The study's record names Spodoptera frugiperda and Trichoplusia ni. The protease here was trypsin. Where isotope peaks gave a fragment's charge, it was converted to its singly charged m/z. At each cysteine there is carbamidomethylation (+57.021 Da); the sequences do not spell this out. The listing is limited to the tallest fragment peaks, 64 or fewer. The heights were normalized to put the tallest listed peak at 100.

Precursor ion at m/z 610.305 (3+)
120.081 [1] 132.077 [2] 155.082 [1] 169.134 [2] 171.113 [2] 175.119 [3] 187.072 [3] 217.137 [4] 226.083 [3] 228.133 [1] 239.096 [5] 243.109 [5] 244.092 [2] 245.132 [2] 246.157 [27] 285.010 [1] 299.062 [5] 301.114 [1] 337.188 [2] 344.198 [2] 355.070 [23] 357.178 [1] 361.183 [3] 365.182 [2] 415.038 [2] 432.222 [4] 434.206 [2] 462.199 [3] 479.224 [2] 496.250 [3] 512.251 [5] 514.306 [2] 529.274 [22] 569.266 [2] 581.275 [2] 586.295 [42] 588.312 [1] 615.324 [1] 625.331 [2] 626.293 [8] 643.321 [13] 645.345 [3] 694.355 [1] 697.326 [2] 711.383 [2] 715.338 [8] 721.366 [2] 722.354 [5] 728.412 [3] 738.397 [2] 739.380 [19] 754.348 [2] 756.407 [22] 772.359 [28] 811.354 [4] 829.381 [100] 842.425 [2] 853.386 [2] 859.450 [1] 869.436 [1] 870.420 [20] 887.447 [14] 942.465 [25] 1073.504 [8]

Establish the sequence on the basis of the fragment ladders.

The precursor sits at m/z 610.305 with charge 3+, so the neutral mass is 1827.893 Da.

y fragments, read from the C-terminus, starting with one water and one proton (19.018):
y1 175.119: +156.101 = R
y2 246.157: +71.038 = A
y3 361.183: +115.026 = D
y4 432.222: +71.039 = A
y5 529.274: +97.052 = P
y6 586.295: +57.021 = G
y7 715.338: +129.043 = E
y8 772.359: +57.021 = G
y9 829.381: +57.022 = G
y10 942.465: +113.084 = L/I
y11 1073.504: +131.039 = M
The last y ion falls 755.40 short of MH+, which corresponds to unidentified residues

With a proton (1.007) as the starting point, the b ladder from the N-terminus reads:
b2 243.109: +242.102 = a gap that may be N + Q (this step gives no order)
b? 496.250: +253.141 = a gap that may be P + R (this step gives no order)
b? 643.321: +147.071 = F
b? 756.407: +113.086 = L/I
b? 887.447: +131.040 = M

That gives <242.102><253.141>FLMLGGEGPADAR; these steps do not settle the rest. L stands for leucine or isoleucine, which have the same mass.

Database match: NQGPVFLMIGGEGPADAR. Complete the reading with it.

242.102 = NQ (calculated 242.102)
253.141 = GPV (calculated 253.143)
Whole peptide: calculated 1827.894 Da, measured 1827.893.

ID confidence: secure
Peak assignments:
120.081 Imm-F
155.082 GP internal
171.113 IG internal
175.119 y1
187.072 GE internal
217.137 LM-CO internal
226.083 b2-NH3
228.133 IGG internal
243.109 b2
244.092 GGE internal
245.132 LM internal
246.157 y2
301.114 GGEG internal
344.198 PVF internal
357.178 IGGE internal
361.183 y3
432.222 y4
479.224 b5-NH3
496.250 b5
512.251 y5-NH3
529.274 y5
569.266 y6-NH3
586.295 y6
615.324 a6
626.293 b6-NH3
643.321 b6
697.326 y7-H2O
715.338 y7
728.412 a7
738.397 b7-H2O
739.380 b7-NH3
754.348 y8-H2O
756.407 b7
772.359 y8
829.381 y9
859.450 a8
869.436 b8-H2O
870.420 b8-NH3
887.447 b8
942.465 y10
1073.504 y11